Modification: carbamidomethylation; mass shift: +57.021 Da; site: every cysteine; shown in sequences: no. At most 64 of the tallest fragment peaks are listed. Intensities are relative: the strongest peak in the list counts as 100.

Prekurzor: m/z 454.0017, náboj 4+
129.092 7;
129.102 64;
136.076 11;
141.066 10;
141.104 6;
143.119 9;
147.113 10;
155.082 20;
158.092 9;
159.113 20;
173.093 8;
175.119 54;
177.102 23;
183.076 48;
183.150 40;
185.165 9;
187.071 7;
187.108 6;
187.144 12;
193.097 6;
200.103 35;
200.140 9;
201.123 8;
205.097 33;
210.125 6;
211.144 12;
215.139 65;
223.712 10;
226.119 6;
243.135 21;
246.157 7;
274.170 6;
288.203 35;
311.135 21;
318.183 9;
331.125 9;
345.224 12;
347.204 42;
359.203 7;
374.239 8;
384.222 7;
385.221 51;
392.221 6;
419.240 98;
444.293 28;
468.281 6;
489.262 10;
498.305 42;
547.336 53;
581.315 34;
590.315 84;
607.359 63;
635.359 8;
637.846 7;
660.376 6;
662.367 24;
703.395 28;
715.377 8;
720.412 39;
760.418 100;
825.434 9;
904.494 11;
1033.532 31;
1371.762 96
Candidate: LEAQPLKEELDKPFR, 99%
Molecular formula: C82H133N21O25 | Error: -0.3 ppm | Observed mass: 1811.978 Da | Order not fixed by the main ion series: L1-E2, A3-Q4, P5-L6, E9-L10, P13-F14
Ion assignments: y3 (419.240), y11 (1371.762), a2 (215.139), y1 (175.119), y4 (547.336), y9²⁺ (581.315), y8 (1033.532), y5 (662.367), b2 (243.135), y7 (904.494), y1-NH3 (158.092), internal-PLKE (468.281), y4²⁺ (274.170), y3²⁺ (210.125)

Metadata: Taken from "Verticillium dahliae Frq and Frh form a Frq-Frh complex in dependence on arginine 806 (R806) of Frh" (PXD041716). organism=Verticillium dahliae JR2. The digestion used trypsin. What were the spectra measured on? Q Exactive HF. Processing: isotope clusters collapsed and converted to charge 1; other peaks left as measured.